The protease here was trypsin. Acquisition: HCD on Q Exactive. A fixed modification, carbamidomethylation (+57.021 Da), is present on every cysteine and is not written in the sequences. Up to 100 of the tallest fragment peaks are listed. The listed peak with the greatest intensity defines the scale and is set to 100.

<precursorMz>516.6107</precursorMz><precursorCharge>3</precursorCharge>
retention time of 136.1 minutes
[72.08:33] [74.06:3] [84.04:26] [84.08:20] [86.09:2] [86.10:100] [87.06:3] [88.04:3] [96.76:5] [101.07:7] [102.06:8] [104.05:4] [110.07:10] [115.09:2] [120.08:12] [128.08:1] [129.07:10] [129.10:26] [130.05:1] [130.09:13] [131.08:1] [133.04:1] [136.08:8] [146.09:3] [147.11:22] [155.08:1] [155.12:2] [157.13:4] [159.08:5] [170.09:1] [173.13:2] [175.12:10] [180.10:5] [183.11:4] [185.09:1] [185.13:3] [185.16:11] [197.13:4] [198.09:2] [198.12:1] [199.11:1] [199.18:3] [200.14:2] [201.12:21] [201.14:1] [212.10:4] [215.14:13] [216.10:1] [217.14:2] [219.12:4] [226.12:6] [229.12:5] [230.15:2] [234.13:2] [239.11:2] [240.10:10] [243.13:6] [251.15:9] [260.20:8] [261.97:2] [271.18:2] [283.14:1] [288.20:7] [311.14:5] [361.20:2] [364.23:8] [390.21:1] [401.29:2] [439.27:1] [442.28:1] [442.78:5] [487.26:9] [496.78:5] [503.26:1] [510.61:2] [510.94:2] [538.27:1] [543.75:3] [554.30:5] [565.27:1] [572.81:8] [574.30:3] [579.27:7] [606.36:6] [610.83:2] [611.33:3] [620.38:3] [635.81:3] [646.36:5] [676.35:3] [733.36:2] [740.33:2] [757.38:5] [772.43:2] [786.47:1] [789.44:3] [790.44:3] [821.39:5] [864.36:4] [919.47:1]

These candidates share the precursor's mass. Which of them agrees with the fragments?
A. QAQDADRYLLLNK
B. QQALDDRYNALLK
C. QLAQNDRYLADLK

It's B: QQALDDRYNALLK. Matching b and y ions: 4 for A, 8 for B and 4 for C.

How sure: 99%
Fragment assignments: y(1) (147.11), y(1)++ (74.06), y(2) (260.20), y(7)++ (439.27), y(8)++ (496.78), y(9)++ (554.30), y(10)++ (610.83), y(11)++ (646.36), y(1)-H2O (129.10), y(1)-NH3 (130.09), y(5)-NH3++ (271.18), b(2)-H2O (239.11), b(2)-NH3 (240.10), b(3)-NH3 (311.14), b(5)-H2O (538.27), b(9)-H2O++ (543.75), b(10)-H2O++ (579.27), b(11)-H2O++ (635.81), a(1) (101.07), p-H2O+++ (510.61), p-NH3+++ (510.94), imm(Q-NH3) (84.04), imm(K-NH3) (84.08), imm(L/I) (86.10), imm(N) (87.06), imm(D) (88.04), imm(Y) (136.08)